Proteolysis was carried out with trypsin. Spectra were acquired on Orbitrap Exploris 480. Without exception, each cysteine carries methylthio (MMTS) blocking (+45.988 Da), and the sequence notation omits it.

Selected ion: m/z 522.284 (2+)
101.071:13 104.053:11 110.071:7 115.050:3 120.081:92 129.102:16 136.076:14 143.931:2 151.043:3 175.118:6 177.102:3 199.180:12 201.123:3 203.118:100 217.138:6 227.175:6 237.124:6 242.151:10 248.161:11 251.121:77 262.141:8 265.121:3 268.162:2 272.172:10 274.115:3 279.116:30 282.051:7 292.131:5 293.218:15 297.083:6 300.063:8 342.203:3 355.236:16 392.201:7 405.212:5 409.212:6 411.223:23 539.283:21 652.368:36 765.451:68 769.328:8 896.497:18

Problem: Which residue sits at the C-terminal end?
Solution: That is lysine (K).

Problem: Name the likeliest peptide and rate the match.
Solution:
* FMLIQYTK	very strong

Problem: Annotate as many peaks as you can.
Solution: 248.161 -> y2, 411.223 -> y3, 539.283 -> y4, 652.368 -> y5, 765.451 -> y6, 896.497 -> y7, 279.116 -> b2, 392.201 -> b3, 129.102 -> y1-H2O, 251.121 -> a2, 199.180 -> internal-LI-CO, 227.175 -> internal-LI, 242.151 -> internal-IQ, 292.131 -> internal-QY, 355.236 -> internal-LIQ, 405.212 -> internal-IQY, 101.071 -> immonium Q, 104.053 -> immonium M, 120.081 -> immonium F, 136.076 -> immonium Y

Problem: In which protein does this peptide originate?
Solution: Serum albumin 2 (EOD39_11471, A0A662YVA5, Acipenser ruthenus), residues 470 to 477; the same sequence is also encoded elsewhere (other genes: 1).

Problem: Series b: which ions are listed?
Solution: b2 and b3.

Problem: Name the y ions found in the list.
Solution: y2, y3, y4, y5, y6 and y7.